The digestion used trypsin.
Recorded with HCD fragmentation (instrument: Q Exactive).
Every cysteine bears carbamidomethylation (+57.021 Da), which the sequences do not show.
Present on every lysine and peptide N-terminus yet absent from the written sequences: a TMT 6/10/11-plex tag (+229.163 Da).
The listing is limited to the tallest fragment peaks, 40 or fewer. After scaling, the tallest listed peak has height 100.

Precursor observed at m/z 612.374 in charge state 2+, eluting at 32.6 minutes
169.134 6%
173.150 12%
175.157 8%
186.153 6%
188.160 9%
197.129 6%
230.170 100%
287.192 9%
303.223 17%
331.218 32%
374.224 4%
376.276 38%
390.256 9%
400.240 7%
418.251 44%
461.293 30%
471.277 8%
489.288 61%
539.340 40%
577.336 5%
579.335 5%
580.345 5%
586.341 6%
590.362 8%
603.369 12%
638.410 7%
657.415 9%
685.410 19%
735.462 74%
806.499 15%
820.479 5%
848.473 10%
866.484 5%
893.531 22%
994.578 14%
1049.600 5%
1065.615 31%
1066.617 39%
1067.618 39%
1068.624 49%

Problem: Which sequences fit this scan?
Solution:
#1 TSAPVYK, 0.99

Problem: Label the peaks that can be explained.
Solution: 376.276 [y_1+], 539.340 [y_2+], 638.410 [y_3+], 735.462 [y_4+], 806.499 [y_5+], 893.531 [y_6+], 331.218 [b_1+], 418.251 [b_2+], 489.288 [b_3+], 586.341 [b_4+], 685.410 [b_5+], 848.473 [b_6+], 400.240 [b_2-H2O+], 471.277 [b_3-H2O+], 303.223 [a_1+], 390.256 [a_2+], 461.293 [a_3+], 657.415 [a_5+], 820.479 [a_6+], 603.369 [p-H2O++], 169.134 [int PV-CO], 197.129 [int PV], 230.170 [intact tag]

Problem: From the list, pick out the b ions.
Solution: b1, b2, b3, b4, b5 and b6.

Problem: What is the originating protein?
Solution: Keratin 18a, tandem duplicate 1 (krt18a.1, I3JRH6), residues 42 to 48.

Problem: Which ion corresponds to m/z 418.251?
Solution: m/z 418.251: b_2+, the first 2 residues (TS), charge 1+.

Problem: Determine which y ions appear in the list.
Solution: y1, y2, y3, y4, y5 and y6.